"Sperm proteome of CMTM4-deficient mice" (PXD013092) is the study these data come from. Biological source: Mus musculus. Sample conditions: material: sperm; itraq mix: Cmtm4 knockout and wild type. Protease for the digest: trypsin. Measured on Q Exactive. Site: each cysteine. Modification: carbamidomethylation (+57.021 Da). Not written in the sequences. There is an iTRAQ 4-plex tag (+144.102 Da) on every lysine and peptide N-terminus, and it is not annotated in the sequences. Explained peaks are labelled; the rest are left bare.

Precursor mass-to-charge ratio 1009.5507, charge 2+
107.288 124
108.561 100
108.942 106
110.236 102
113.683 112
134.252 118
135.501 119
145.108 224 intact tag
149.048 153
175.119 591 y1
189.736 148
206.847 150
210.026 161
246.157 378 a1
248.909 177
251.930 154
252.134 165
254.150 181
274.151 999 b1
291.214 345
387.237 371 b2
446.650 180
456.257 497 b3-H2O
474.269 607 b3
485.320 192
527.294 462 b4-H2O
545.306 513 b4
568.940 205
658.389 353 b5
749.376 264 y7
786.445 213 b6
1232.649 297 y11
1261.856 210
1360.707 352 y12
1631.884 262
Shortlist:
1) EISALQEQLLSSEATVR (confidence 99%)
Modifications: only the fixed ones | Elemental formula: C83[13C]3H148N23[15N]O31 | Calculated monoisotopic mass: 2017.0813 Da | Precursor mass error: +2.7 ppm | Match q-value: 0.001 | Organism: Mus musculus | Neutral mass: 2017.087 Da